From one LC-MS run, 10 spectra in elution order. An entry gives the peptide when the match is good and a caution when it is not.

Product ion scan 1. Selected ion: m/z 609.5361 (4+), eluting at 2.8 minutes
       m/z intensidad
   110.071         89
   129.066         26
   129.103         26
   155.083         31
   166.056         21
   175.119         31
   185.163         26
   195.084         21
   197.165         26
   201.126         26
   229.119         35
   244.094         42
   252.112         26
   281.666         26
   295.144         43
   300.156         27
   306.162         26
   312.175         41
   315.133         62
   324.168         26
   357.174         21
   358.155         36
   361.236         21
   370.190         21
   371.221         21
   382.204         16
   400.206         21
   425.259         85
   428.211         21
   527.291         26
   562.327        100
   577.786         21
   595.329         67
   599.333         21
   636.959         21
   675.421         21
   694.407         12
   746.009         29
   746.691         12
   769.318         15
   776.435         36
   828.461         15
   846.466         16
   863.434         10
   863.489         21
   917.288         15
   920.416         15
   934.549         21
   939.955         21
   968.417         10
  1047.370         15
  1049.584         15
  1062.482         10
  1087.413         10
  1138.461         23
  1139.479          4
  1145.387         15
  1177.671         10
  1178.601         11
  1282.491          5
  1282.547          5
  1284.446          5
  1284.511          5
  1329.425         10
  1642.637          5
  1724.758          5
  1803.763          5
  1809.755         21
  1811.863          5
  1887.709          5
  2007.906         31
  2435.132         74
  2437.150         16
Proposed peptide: AGADIVSVHC[+305.0682]ENASTIHLHR - 80%
Assignments: 110.071 is immonium H, 129.066 is b2, 175.119 is y1, 244.094 is int. GAD, 281.666 is y4++, 300.156 is int. ADI, 312.175 is y2, 315.133 is b4, 324.168 is int. SVH, 425.259 is y3, 428.211 is b5, 527.291 is b6, 562.327 is y4, 636.959 is y14+++, 746.009 is y17+++, 846.466 is y7-NH3, 863.489 is y7, 1062.482 is b18++, 1642.637 is b14-NH3, 2007.906 is y15, 2435.132 is precursor

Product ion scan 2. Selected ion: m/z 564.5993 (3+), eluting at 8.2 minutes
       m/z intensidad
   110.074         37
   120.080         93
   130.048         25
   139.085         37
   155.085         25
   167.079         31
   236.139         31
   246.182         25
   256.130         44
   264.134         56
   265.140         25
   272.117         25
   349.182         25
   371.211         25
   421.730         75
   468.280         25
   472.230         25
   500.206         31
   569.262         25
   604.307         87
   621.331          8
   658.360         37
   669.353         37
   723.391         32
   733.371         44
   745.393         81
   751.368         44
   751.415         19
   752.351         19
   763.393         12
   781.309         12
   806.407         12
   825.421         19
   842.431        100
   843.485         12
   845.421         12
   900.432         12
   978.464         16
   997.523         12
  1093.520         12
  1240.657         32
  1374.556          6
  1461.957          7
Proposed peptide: S[+79.9663]VSPPPGFPSSSTHVK isolated at M+1 - 45%; or SVS[+79.9663]PPPGFPSSSTHVK isolated at M+1 - 40%
Assignments under the best match: 110.074 is immonium H, 120.080 is immonium F, 246.182 is y2, 256.130 is b3-H3PO4, 421.730 is y8++, 604.307 is b7-H3PO4, 658.360 is y6, 669.353 is y13++, 745.393 is y7, 751.368 is b8-H3PO4, 825.421 is y8-NH3, 842.431 is y8, 1240.657 is y12

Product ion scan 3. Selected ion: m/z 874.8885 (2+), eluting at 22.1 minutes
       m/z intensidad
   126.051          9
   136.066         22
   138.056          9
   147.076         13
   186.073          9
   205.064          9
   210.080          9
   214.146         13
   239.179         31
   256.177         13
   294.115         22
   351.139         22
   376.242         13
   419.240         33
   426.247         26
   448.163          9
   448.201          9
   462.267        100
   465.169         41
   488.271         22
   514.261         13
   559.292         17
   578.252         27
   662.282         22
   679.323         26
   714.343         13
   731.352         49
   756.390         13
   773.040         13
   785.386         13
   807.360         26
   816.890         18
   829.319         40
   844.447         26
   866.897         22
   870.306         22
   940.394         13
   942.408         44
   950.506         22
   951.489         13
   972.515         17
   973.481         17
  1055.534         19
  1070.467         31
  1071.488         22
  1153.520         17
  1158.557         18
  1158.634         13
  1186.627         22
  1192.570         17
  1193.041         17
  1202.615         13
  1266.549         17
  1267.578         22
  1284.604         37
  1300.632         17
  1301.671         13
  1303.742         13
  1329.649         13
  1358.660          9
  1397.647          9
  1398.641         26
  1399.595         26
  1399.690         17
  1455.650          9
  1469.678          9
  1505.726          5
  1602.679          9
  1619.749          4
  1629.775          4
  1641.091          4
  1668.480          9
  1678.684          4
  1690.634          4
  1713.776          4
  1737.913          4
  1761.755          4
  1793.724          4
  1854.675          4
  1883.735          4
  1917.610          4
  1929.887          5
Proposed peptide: RVYS[+79.9663]AGDIQTLNGM[+15.9949]Q - 99%
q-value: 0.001
Termini: one end was not made by the enzyme
Assignments: 147.076 is y1, 205.064 is int. GM[+15.9949], 256.177 is b2, 294.115 is y2, 351.139 is y3, 419.240 is b3, 465.169 is y4, 488.271 is b4-H3PO4, 514.261 is y5-CH4SO, 559.292 is b5-H3PO4, 578.252 is y5, 662.282 is y6-NH3, 731.352 is b7-H3PO4, 807.360 is y7, 829.319 is b7, 844.447 is b8-H3PO4, 942.408 is b8, 1070.467 is b9, 1153.520 is b10-H2O, 1186.627 is b11-H3PO4, 1267.578 is b11-NH3, 1284.604 is b11, 1398.641 is b12, 1455.650 is b13, 1602.679 is b14

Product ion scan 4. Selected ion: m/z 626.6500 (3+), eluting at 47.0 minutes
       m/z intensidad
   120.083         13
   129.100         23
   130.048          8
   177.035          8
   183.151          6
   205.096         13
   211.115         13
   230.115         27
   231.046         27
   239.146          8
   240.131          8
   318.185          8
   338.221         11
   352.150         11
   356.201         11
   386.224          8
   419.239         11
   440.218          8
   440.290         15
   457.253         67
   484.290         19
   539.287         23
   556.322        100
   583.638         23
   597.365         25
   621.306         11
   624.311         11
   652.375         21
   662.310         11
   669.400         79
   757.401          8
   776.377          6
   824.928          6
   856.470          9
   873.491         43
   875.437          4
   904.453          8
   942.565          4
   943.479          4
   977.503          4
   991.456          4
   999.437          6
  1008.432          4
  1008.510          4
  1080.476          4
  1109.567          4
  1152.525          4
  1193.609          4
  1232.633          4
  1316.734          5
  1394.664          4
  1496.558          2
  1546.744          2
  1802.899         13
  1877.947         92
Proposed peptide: KQVQIC[+305.0682]GFLVARPN - 90%
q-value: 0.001
Assignments: 120.083 is immonium F, 205.096 is int. GF, 230.115 is y2, 239.146 is b2-H2O, 240.131 is b2-NH3, 318.185 is int. GFL, 338.221 is b3-H2O, 440.218 is y4-NH3, 457.253 is y4, 484.290 is b4, 539.287 is y5-NH3, 556.322 is y5, 597.365 is b5, 652.375 is y6-NH3, 669.400 is y6, 824.928 is b12++, 856.470 is y8-NH3, 873.491 is y8, 875.437 is y13++, 1394.664 is y10, 1877.947 is precursor

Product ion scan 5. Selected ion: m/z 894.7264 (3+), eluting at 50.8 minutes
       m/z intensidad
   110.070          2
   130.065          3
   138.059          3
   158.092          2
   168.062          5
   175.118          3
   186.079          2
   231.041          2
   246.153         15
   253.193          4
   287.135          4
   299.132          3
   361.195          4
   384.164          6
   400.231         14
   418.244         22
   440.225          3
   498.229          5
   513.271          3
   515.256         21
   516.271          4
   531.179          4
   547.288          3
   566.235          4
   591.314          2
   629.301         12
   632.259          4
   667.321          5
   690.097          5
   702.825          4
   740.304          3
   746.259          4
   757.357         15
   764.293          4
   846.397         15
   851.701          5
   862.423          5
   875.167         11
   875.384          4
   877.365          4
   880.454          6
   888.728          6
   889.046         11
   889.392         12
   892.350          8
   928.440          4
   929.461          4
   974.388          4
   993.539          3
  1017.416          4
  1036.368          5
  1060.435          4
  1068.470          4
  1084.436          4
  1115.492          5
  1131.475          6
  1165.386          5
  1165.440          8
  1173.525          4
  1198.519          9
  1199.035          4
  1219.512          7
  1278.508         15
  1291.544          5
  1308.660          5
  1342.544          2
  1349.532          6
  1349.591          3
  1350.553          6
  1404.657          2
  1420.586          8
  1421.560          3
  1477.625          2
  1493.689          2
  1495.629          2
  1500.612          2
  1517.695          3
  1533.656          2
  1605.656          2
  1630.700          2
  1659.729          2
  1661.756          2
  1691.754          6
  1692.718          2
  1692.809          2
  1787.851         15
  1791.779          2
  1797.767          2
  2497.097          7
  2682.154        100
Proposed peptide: NATNM[+15.9949]TDQVSALAALC[+305.0682]QNPGDAR - 90%
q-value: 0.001
Assignments: 158.092 is a2, 175.118 is y1, 246.153 is y2, 287.135 is b3, 498.229 is y5-NH3, 515.256 is y5, 531.179 is b5-NH3, 629.301 is y6, 757.357 is y7, 764.293 is b7, 888.728 is precursor-H2O+++, 889.046 is precursor-NH3+++, 892.350 is b8, 974.388 is b9-NH3, 1060.435 is b10-H2O, 1131.475 is b11-H2O, 1165.440 is y8, 1198.519 is y20++, 1278.508 is y9, 1349.532 is y10, 1404.657 is b14, 1420.586 is y11, 1533.656 is y12, 1691.754 is y14, 2497.097 is y21, 2682.154 is precursor

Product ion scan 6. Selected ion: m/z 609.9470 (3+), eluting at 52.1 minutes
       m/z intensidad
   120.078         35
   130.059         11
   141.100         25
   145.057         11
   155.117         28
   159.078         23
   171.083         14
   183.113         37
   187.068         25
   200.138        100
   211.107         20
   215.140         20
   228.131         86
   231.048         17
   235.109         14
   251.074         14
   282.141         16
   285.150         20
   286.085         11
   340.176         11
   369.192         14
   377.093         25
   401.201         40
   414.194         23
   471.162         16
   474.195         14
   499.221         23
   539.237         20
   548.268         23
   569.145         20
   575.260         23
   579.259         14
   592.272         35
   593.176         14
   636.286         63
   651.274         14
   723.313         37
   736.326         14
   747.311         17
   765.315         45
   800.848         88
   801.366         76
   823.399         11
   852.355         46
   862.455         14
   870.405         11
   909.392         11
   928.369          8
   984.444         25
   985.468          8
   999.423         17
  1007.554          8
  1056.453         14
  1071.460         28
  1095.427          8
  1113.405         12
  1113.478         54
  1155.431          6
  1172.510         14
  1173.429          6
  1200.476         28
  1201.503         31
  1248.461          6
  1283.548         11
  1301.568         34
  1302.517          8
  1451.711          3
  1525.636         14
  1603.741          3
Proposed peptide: NIGEITSGGFSPC[+305.0682]LK - 85%
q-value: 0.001
Assignments: 120.078 is immonium F, 200.138 is a2, 211.107 is b2-NH3, 228.131 is b2, 285.150 is b3, 401.201 is int. GEIT, 414.194 is b4, 651.274 is y10++, 747.311 is y4-H2O, 765.315 is y4, 800.848 is y13++, 852.355 is y5, 999.423 is y6, 1056.453 is y7, 1113.478 is y8, 1200.476 is y9, 1283.548 is y10-H2O, 1301.568 is y10, 1525.636 is y12-H2O

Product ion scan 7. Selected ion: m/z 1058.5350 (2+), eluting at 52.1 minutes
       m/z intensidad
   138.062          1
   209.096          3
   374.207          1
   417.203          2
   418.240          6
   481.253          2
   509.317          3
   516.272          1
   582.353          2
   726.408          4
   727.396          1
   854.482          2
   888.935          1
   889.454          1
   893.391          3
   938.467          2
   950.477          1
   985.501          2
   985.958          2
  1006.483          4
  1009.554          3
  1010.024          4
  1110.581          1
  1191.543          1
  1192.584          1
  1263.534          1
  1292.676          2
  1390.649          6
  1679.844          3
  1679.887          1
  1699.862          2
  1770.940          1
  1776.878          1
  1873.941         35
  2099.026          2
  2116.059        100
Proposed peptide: ARPSS[+79.9663]ASGVLGQAQPLVAQAQ - 35%; or ARPS[+79.9663]SASGVLGQAQPLVAQAQ - 30%; or ARPSSAS[+79.9663]GVLGQAQPLVAQAQ - 25%
Assignments under the best match: 417.203 is y4, 481.253 is b5-H3PO4, 516.272 is y5, 726.408 is y7, 854.482 is y8, 893.391 is b9, 985.501 is b20++, 1006.483 is b10, 1009.554 is precursor-H3PO4++, 1110.581 is y11, 1191.543 is b12, 1292.676 is b14-H3PO4, 1390.649 is b14, 1699.862 is b17, 2116.059 is precursor

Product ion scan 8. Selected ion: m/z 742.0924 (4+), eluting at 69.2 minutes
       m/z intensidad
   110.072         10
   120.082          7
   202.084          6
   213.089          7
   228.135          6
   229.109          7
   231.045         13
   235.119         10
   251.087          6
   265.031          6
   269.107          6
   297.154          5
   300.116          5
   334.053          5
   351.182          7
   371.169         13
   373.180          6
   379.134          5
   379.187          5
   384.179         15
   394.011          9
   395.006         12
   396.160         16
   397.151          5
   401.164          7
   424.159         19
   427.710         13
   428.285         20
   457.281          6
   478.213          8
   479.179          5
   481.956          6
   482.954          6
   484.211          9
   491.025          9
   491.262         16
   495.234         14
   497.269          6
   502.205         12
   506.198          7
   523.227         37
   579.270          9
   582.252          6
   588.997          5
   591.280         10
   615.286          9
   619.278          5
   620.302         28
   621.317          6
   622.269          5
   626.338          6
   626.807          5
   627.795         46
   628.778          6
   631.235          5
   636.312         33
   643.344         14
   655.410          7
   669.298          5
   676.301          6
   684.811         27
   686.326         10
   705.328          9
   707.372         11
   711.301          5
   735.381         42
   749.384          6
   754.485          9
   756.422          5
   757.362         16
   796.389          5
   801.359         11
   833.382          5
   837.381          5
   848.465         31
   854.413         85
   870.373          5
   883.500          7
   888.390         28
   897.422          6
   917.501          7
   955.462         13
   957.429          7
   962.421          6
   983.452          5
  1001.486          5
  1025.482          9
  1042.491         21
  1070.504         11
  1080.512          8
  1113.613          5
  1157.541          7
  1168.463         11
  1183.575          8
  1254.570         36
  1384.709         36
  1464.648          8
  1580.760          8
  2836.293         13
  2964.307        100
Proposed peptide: GDNHVLVLC[+305.0682]EVLNPDSTPHETNTR - 85%
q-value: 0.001
Assignments: 110.072 is immonium H, 213.089 is int. PD, 228.135 is int. LN, 235.119 is int. PH, 373.180 is y3-NH3, 379.187 is y6++, 424.159 is b4, 427.710 is y7++, 491.262 is y4, 495.234 is a5, 506.198 is b5-NH3, 523.227 is b5, 579.270 is y10++, 619.278 is b6-NH3, 620.302 is y5, 627.795 is y11++, 628.778 is b9++, 636.312 is b6, 676.301 is y12-NH3++, 684.811 is y12++, 735.381 is b7, 757.362 is y6, 837.381 is y7-NH3, 848.465 is b8, 854.413 is y7, 955.462 is y8, 962.421 is b15++, 1025.482 is y9-NH3, 1042.491 is y9, 1254.570 is y11, 1580.760 is y14

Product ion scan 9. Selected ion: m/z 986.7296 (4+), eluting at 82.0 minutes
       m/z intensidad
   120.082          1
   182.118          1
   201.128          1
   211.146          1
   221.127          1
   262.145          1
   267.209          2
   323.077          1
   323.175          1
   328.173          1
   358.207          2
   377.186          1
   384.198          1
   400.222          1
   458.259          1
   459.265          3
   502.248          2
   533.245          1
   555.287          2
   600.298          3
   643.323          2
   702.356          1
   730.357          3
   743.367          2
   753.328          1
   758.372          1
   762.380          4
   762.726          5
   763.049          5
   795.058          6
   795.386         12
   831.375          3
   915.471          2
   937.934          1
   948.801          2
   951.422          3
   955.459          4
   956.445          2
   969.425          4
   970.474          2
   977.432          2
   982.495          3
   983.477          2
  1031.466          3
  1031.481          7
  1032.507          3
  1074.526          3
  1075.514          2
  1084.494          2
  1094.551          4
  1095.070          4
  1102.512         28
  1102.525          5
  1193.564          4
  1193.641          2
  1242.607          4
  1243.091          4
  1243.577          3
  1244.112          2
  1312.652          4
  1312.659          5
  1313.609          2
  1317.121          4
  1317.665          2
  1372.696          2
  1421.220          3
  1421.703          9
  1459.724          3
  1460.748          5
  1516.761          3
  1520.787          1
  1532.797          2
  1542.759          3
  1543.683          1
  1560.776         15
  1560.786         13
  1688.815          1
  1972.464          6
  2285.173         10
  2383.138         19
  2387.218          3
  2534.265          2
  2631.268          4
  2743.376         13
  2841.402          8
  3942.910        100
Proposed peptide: FPGRDEESLAPIFTPPQSVTRPSPPGNGGIAGSFHS[+79.9663]R isolated at M+1 - 50%; or FPGRDEESLAPIFTPPQSVTRPSPPGNGGIAGS[+79.9663]FHSR isolated at M+1 - 35%
Assignments under the best match: 120.082 is immonium F, 323.175 is int. PPQ, 458.259 is b4, 459.265 is int. PIFT, 600.298 is b11++, 730.357 is b13++, 743.367 is y7-H3PO4, 795.058 is y23+++, 795.386 is y23+++ iso1, 831.375 is b7, 915.471 is y26+++, 937.934 is y18++, 970.474 is y10-H3PO4, 1031.481 is b9, 1074.526 is a10, 1084.494 is b10-H2O, 1094.551 is y22-H3PO4++, 1102.512 is b10, 1242.607 is y24++, 1312.652 is b12, 1372.696 is y26++, 1421.220 is y27++, 1459.724 is b13, 1542.759 is b14-H2O, 1560.776 is b14, 2285.173 is y23-H3PO4, 2383.138 is y23, 2631.268 is y25, 2743.376 is b26-H2O, 2841.402 is y27, 3942.910 is precursor

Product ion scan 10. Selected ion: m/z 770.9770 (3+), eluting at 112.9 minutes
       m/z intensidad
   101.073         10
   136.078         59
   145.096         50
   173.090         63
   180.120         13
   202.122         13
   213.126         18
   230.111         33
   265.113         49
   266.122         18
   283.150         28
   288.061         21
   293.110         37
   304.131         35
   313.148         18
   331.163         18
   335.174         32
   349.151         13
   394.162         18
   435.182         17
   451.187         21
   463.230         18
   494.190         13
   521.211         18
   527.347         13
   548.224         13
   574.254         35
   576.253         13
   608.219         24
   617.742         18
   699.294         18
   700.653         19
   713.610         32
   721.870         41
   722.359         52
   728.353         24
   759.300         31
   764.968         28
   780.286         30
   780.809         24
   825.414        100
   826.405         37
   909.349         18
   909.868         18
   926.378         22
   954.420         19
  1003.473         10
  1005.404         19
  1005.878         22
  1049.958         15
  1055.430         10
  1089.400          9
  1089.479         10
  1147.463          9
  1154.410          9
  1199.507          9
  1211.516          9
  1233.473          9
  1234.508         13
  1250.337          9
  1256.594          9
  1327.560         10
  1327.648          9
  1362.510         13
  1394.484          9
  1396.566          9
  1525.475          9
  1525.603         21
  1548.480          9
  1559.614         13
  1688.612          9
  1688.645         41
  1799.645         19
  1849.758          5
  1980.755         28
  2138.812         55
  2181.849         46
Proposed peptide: TAGTYEYYC[+305.0682]EPHQGAGMK - 85%
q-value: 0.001
Assignments: 136.078 is immonium Y, 145.096 is a2, 173.090 is b2, 202.122 is a3, 230.111 is b3, 313.148 is b4-H2O, 331.163 is b4, 335.174 is y3, 394.162 is int. TYE, 463.230 is y5, 713.610 is y16+++, 728.353 is y7, 764.968 is precursor-H2O+++, 825.414 is y8, 909.349 is y13++, 1362.510 is y10, 1525.603 is y11, 1688.645 is y12, 1980.755 is y14, 2138.812 is y16

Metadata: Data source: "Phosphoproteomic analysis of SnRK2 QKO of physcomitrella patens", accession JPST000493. Digestion was done with trypsin. The spectra were recorded on TripleTOF 5600.